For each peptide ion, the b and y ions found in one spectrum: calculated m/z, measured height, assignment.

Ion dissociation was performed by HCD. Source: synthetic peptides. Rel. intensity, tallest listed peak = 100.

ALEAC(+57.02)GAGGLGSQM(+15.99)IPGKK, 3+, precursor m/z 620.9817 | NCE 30
147.113 13 <y1>; 185.128 76 <b2>; 275.208 3 <y2>; 314.171 25 <b3>; 332.229 4 <y3>; 385.208 10 <b4>
429.282 100 <y4>; 537.802 4 <y10 2+>; 542.366 3 <y5>; 566.313 2 <y11 2+>; 594.824 24 <y12 2+>; 630.342 10 <y13 2+>
658.853 50 <y14 2+>; 689.401 7 <y6>; 738.869 54 <y15 2+>; 774.387 65 <y16 2+>; 817.460 3 <y7>; 838.908 64 <y17 2+>
904.492 4 <y8>; 961.514 30 <y9>; 1074.598 7 <y10>; 1131.619 4 <y11>; 1188.641 12 <y12>; 1316.699 4 <y14>

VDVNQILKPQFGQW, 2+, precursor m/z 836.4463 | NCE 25
205.097 15 <y1>; 215.103 11 <b2>; 314.171 10 <b3>; 333.156 18 <y2>; 390.177 10 <y3>; 428.214 15 <b4>
537.246 13 <y4>; 556.273 34 <b5>; 641.861 2 <b11 2+>; 669.357 47 <b6>; 670.372 13 <b12 2+>; 679.864 3 <y11 2+>
729.399 3 <y12 2+>; 734.401 16 <b13 2+>; 762.357 100 <y6>; 782.441 40 <b7>; 890.452 68 <y7>; 910.536 15 <b8>
1003.536 76 <y8>; 1116.620 31 <y9>; 1135.647 11 <b10>; 1244.679 10 <y10>; 1282.715 10 <b11>; 1339.737 8 <b12>
1358.722 8 <y11>; 1467.795 6 <b13>

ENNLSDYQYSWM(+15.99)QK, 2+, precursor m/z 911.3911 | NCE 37
147.113 14 <y1>; 244.093 100 <b2>; 275.171 28 <y2>; 358.136 56 <b3>; 422.207 71 <y3>; 471.220 6 <b4>
608.286 30 <y4>; 695.318 37 <y5>; 858.381 28 <y6>; 986.440 9 <y7>; 1149.503 11 <y8>; 1264.530 4 <y9>
1351.562 9 <y10>

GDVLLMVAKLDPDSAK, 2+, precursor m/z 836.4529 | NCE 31
147.113 10 <y1>; 218.150 5 <y2>; 272.124 52 <b3>; 305.182 17 <y3>; 385.208 39 <b4>; 420.209 3 <y4>
498.292 27 <b5>; 517.262 100 <y5>; 522.290 3 <y10 2+>; 587.810 9 <y11 2+>; 629.333 17 <b6>; 632.289 14 <y6>
644.352 12 <y12 2+>; 700.895 7 <y13 2+>; 728.401 9 <b7>; 745.373 19 <y7>; 750.429 4 <y14 2+>; 799.438 6 <b8>
873.468 19 <y8>; 944.505 42 <y9>; 1040.617 6 <b10>; 1043.573 33 <y10>; 1155.644 23 <b11>; 1174.614 38 <y11>
1287.698 19 <y12>; 1367.724 2 <b13>; 1400.782 3 <y13>

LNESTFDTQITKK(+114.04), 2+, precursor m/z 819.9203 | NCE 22
228.134 45 <b2>; 261.156 88 <y1>; 357.177 53 <b3>; 389.251 74 <y2>; 444.209 18 <b4>; 490.298 100 <y3>
545.257 20 <b5>; 603.382 38 <y4>; 641.836 19 <y10 2+>; 706.357 94 <y11 2+>; 763.378 75 <y12 2+>; 807.352 39 <b7>
832.489 58 <y6>; 947.516 80 <y7>; 1094.584 100 <y8>; 1149.542 32 <b10>; 1195.632 82 <y9>; 1250.590 23 <b11>
1282.664 94 <y10>; 1378.685 22 <b12>; 1411.706 26 <y11>

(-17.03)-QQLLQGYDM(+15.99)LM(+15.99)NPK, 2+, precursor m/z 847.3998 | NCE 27
147.113 6 <y1>; 240.098 16 <b2>; 244.166 20 <y2>; 353.182 100 <b3>; 358.208 13 <y3>; 466.266 33 <b4>
505.244 10 <y4>; 594.325 4 <b5>; 614.770 13 <y10 2+>; 618.328 5 <y5>; 651.346 15 <b6>; 671.312 10 <y11 2+>
727.855 4 <y12 2+>; 765.363 6 <y6>; 880.390 21 <y7>; 1043.454 11 <y8>; 1076.472 2 <b9>; 1100.475 75 <y9>
1228.534 22 <y10>; 1341.618 4 <y11>

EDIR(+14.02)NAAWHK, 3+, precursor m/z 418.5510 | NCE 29
147.113 25 <y1>; 235.629 7 <y3 2+>; 245.077 8 <b2>; 271.148 13 <y4 2+>; 284.172 89 <y2>; 306.666 14 <y5 2+>
448.746 45 <y7 2+>; 470.251 90 <y3>; 505.288 41 <y8 2+>; 528.278 3 <b4>; 541.288 100 <y4>; 554.270 17 <b9 2+>
562.802 39 <y9 2+>; 612.325 25 <y5>; 713.358 4 <b6>; 784.395 4 <b7>; 970.474 4 <b8>

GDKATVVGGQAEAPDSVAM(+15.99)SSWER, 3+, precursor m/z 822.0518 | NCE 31
173.056 1 <b2>; 175.119 27 <y1>; 301.151 5 <b3>; 304.162 14 <y2>; 372.188 17 <b4>; 393.211 3 <b9 2+>
406.174 3 <y6 2+>; 441.692 2 <y7 2+>; 457.241 9 <b10 2+>; 473.235 18 <b5>; 490.241 18 <y3>; 492.759 9 <b11 2+>
557.280 4 <b12 2+>; 572.304 36 <b6>; 577.273 24 <y4>; 592.799 2 <b13 2+>; 640.782 71 <y11 2+>; 664.305 67 <y5>
671.372 45 <b7>; 676.301 17 <y12 2+>; 728.394 8 <b8>; 776.341 2 <y14 2+>; 785.415 9 <b9>; 811.340 41 <y6>
882.377 100 <y7>; 913.474 19 <b10>; 981.446 19 <y8>; 984.511 16 <b11>; 996.460 5 <y19 2+>; 1068.478 39 <y9>
1113.553 19 <b12>; 1183.505 22 <y10>; 1184.591 36 <b13>; 1280.558 94 <y11>; 1351.595 15 <y12>; 1480.637 6 <y13>
1551.674 3 <y14>

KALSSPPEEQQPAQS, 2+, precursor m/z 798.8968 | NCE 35
106.050 3 <y1>; 200.139 3 <b2>; 234.108 46 <y2>; 305.146 9 <y3>; 313.223 11 <b3>; 400.255 10 <b4>
402.198 100 <y4>; 470.243 8 <b9 2+>; 487.287 39 <b5>; 530.257 3 <y5>; 534.272 6 <b10 2+>; 584.340 8 <b6>
598.301 21 <b11 2+>; 646.828 4 <b12 2+>; 682.346 3 <b13 2+>; 810.436 19 <b8>; 939.478 17 <b9>; 1013.453 3 <y9>
1067.537 21 <b10>; 1110.506 24 <y10>; 1195.595 70 <b11>; 1363.685 8 <b13>

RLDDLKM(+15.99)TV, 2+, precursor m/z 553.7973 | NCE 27
219.134 17 <y2>; 366.169 21 <y3>; 371.216 2 <b6 2+>; 385.219 7 <b3>; 444.734 18 <b7 2+>; 494.264 5 <y4>
495.258 53 <b8 2+>; 500.246 43 <b4>; 607.348 19 <y5>; 613.330 20 <b5>; 722.375 3 <y6>; 741.425 100 <b6>
888.461 14 <b7>

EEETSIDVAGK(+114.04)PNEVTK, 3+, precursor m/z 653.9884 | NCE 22
147.113 3 <y1>; 248.160 5 <y2>; 259.092 15 <b2>; 344.187 9 <y6 2+>; 347.229 3 <y3>; 388.135 4 <b3>
465.256 8 <y7 2+>; 493.767 24 <y8 2+>; 529.285 33 <y9 2+>; 578.820 19 <y10 2+>; 590.314 2 <y5>; 636.333 66 <y11 2+>
687.367 82 <y6>; 692.875 49 <y12 2+>; 736.391 100 <y13 2+>; 786.915 81 <y14 2+>; 804.326 3 <b7>; 851.436 55 <y15 2+>
915.958 2 <y16 2+>; 929.505 3 <y7>; 986.527 20 <y8>; 1057.564 14 <y9>; 1156.632 2 <y10>; 1271.659 3 <y11>